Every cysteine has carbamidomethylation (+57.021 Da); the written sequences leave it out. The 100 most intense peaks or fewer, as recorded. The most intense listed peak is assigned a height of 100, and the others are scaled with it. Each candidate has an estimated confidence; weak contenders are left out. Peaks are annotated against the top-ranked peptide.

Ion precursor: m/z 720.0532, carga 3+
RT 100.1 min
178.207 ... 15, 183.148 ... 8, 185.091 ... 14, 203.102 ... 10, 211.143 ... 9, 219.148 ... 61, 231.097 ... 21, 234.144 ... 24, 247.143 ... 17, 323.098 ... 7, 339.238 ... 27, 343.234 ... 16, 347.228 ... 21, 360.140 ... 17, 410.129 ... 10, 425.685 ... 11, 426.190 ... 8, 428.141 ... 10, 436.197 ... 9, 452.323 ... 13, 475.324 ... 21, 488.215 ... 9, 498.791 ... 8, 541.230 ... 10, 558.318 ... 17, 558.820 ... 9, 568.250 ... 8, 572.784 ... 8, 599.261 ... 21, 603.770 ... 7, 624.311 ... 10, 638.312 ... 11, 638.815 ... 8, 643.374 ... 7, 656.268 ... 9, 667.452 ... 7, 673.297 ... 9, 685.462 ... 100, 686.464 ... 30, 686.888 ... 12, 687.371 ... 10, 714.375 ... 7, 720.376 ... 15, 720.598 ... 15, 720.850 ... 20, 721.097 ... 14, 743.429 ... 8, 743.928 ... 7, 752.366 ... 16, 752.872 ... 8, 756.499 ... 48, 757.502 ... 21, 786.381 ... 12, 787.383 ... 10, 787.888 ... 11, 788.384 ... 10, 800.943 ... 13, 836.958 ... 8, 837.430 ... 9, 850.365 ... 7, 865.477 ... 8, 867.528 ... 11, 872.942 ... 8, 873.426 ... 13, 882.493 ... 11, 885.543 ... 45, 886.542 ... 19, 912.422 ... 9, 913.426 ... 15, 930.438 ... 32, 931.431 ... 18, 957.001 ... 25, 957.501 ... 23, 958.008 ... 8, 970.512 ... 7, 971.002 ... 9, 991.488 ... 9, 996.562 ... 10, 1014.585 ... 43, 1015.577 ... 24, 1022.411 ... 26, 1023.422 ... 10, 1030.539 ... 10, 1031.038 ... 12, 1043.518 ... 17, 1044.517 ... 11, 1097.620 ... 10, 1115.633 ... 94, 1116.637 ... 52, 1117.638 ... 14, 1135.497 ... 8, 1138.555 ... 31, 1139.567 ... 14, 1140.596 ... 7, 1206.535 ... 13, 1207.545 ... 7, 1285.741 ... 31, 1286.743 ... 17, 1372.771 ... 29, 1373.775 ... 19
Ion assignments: y2 234.144; y3 347.228; y4 475.324; y6 685.462; y6^2 343.234; y7 756.499; y8 885.543; y9 1014.585; y10 1115.633; y10^2 558.318; y12 1285.741; y12^2 643.374; y13 1372.771; y13^2 686.888; y14^2 743.429; y15^2 800.943; b2 247.143; b7 673.297; b8 786.381; b10 930.438; b11 1043.518; y6-18 667.452; y8-18 867.528; y9-18 996.562; y9-18^2 498.791; y10-18 1097.620; b7-17 656.268; b10-18 912.422; a2 219.148; precursor-17^3 714.375; PL-28 internal 183.148; TE-28 internal 203.102; PL internal 211.143; TE internal 231.097; PLK internal 339.238; TEE internal 360.140; PLKL internal 452.323; y10^2 isotope 558.820; y6 isotope 686.464; y14^2 isotope 743.928; y7 isotope 757.502; b8 isotope 787.383; b8 2nd isotope 788.384; y8 isotope 886.542; b11 isotope 1044.517; y10 isotope 1116.637; y10 2nd isotope 1117.638; y12 isotope 1286.743; y13 isotope 1373.775
Peptide candidates: {"VFS(-h2o)NGADLSGITEEAPLKLSK": 0.60, "VFSNGAD(-h2o)LSGITEEAPLKLSK": 0.25}

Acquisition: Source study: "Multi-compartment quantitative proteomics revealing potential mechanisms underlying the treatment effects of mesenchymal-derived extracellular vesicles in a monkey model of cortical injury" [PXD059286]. Sample from Macaca mulatta. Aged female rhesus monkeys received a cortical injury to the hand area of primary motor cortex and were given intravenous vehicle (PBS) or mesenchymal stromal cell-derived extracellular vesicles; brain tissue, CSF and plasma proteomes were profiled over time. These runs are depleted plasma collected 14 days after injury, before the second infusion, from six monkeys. Experimental condition: material: depleted plasma; health: cortical injury of primary motor cortex; time: 14 days after injury (before second infusion). The peptides result from digestion with trypsin. Acquired on Orbitrap Fusion Lumos with HCD.